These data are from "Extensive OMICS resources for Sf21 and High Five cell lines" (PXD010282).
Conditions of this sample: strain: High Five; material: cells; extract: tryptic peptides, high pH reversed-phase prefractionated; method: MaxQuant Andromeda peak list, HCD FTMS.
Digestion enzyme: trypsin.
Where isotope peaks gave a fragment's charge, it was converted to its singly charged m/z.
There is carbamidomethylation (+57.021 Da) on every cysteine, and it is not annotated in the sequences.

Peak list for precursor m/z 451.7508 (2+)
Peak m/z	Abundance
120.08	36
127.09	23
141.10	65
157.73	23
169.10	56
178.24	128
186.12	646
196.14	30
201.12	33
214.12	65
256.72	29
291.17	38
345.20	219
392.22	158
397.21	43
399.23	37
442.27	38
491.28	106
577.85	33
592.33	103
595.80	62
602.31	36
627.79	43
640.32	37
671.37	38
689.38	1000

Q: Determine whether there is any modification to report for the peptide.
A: No, none.

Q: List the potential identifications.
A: NVPTVTGSK - 99%

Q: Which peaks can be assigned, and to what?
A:
186.12	a2
201.12	int. TV
214.12	b2
291.17	y3
345.20	y7^2
392.22	y4
399.23	int. PTVT
491.28	y5
592.33	y6
671.37	y7-H2O
689.38	y7

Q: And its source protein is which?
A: Prohibitin (LOC118273084, A0A2H1WLF0, Spodoptera frugiperda), residues 75 to 83 (other genes whose proteins hold it: 1).

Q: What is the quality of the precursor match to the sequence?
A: The calculated m/z comes out at 451.7507, for an error of +0.2 ppm.

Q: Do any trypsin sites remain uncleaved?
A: No missed cleavages.

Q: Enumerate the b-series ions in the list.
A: b2.